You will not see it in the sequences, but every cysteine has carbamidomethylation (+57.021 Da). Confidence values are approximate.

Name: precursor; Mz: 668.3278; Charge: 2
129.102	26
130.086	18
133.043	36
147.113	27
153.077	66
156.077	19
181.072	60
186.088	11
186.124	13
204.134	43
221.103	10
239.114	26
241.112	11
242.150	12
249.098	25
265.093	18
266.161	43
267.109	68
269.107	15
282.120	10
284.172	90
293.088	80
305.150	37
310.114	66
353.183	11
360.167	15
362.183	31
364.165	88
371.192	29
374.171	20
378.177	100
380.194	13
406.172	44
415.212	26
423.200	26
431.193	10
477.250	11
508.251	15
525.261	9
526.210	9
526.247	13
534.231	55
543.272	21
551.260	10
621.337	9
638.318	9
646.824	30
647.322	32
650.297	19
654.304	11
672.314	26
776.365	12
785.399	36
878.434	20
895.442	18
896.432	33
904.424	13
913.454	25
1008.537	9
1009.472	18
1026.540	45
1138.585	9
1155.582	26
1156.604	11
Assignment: (carb)-HELQLEQMHK (0.99)
Chemical formula: C56H90N18O18S
Error: +0.7 ppm
Share of listed intensity explained: 50%
Bonds covered: 9 of 9
Observed mass: 1334.641 Da
Fragment matches:
- y1-18, 129.102
- y1-17, 130.086
- y1, 147.113
- a1, 153.077
- b1, 181.072
- internal MH-28, 241.112
- internal LQ, 242.150
- y2-18, 266.161
- internal MH, 269.107
- a2, 282.120
- y2, 284.172
- b2, 310.114
- internal ELQ-18, 353.183
- internal ELQ, 371.192
- y3, 415.212
- b3, 423.200
- y4-18, 525.261
- internal EQMH, 526.210
- y4-17, 526.247
- b4-17, 534.231
- y4, 543.272
- b4, 551.260
- y5-18, 654.304
- y5, 672.314
- b6-17, 776.365
- y6, 785.399
- y7-18, 895.442
- y7-17, 896.432
- b7-17, 904.424
- y7, 913.454
- y8-18, 1008.537
- y8, 1026.540
- y9, 1155.582

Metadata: The sample material stems from Homo sapiens. The sample: clinical group: histologically normal; time: adult; material: monocytes; extract: basic reversed-phase peptide fractionation; method: basic reversed-phase fractionation, LTQ Orbitrap Elite; fraction: 22. Protease used: trypsin. Acquired with HCD fragmentation.